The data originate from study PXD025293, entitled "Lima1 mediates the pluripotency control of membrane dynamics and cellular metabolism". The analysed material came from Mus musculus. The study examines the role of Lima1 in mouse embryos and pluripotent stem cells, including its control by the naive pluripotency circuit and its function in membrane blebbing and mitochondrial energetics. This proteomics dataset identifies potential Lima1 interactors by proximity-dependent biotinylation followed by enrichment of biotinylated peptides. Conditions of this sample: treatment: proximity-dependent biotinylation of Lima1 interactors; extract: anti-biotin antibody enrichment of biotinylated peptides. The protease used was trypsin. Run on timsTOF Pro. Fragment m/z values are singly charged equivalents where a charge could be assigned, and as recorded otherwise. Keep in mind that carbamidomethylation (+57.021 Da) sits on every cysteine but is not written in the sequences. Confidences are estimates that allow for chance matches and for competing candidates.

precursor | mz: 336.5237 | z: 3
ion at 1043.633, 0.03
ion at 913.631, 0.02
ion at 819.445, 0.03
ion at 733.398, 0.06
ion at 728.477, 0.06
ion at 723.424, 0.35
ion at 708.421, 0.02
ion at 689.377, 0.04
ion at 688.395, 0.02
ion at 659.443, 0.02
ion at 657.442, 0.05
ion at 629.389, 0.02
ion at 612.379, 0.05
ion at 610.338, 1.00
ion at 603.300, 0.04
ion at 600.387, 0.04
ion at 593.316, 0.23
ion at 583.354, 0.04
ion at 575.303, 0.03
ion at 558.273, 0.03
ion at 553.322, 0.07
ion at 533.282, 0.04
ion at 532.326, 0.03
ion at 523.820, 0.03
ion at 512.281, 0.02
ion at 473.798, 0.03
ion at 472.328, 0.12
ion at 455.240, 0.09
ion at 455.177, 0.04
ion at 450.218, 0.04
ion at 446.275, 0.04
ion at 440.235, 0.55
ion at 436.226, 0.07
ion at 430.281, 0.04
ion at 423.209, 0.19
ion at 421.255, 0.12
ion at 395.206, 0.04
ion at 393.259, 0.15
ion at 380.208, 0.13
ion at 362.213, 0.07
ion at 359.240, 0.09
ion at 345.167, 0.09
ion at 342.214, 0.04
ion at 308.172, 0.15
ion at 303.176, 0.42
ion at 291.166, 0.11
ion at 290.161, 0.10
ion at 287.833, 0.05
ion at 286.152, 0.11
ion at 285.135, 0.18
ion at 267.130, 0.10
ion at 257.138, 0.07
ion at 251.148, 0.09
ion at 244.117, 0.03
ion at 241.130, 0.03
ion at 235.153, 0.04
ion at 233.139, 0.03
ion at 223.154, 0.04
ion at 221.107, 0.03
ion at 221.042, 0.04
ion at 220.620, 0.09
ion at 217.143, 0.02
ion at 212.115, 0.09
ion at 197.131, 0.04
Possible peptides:
1. FHLGIHQR (99%)
Elemental formula: C46H70N16O10
Monoisotopic mass: 1006.5461 Da
Share of listed intensity explained: 65%
Bonds covered: 5 of 7
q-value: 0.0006
Neutral mass: 1006.549 Da
Order not shown by the fragments: F1-H2, Q7-R8
Peak labels: {"y2": 303.18, "y3": 440.24, "y3++": 220.62, "y4": 553.32, "y5": 610.34, "y6": 723.42, "y6++": 362.21, "b2": 285.14, "b4": 455.24, "y2-NH3": 286.15, "y3-NH3": 423.21, "y5-NH3": 593.32, "b3-H2O": 380.21, "a2": 257.14, "HL-CO internal": 223.15, "HL internal": 251.15, "HLG internal": 308.17, "HLGI internal": 421.26, "GIHQ internal": 436.23}